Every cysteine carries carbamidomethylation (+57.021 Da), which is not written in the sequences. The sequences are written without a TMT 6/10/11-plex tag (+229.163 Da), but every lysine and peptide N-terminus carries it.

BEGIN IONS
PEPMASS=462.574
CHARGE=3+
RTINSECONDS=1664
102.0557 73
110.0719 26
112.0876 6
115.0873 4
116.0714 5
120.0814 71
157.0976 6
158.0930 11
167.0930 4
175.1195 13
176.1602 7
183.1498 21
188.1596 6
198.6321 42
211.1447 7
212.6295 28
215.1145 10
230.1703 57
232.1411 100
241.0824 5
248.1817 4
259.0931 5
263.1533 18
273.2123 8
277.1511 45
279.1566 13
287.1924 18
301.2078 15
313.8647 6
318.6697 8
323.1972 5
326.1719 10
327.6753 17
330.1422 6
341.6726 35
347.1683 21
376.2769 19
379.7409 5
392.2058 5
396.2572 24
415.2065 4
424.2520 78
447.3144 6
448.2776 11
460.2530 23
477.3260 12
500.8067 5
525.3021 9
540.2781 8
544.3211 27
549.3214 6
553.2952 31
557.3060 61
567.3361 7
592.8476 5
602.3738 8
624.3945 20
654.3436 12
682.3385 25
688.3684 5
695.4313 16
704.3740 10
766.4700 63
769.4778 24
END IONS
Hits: {"GHEEFPLDGR": "99%"}
PTMs: only the fixed ones
Bonds covered: 9 of 9
Source protein: YLP motif-containing protein 1 (YLPM1, P49750)
Residues: 1200-1209
Observed mass: 1384.700 Da
Fragment annotation:
  102.06 immonium E
  110.07 immonium H
  112.09 immonium R-NH3
  120.08 immonium F
  158.09 y1-NH3
  175.12 y1
  183.15 int(PL-CO)
  211.14 int(PL)
  212.63 b2^2+
  215.11 y2-NH3
  230.17 cleaved tag
  232.14 y2
  241.08 int(EE-H2O)
  259.09 int(EE)
  277.15 b3^2+
  279.16 y5^2+
  287.19 b1
  326.17 int(PLD)
  330.14 y3-NH3
  341.67 b4^2+
  347.17 y3
  396.26 a2
  415.21 b5^2+
  424.25 b2
  460.25 y4
  525.30 a3
  540.28 y5-NH3
  553.30 b3
  557.31 y5
  654.34 a4
  682.34 b4
  704.37 y6

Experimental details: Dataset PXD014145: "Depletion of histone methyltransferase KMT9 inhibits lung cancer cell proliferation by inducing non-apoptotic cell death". This sample is of Homo sapiens origin. Experimental condition: strain: A549; material: cells; time: 3 days after transfection; medium: DMEM with 10% fetal calf serum; mixed conditions: siControl and siKMT9alpha knock-down, 4 replicates each. Proteins were digested with trypsin. Mass spectrometer: Q Exactive. Fragmentation method: HCD.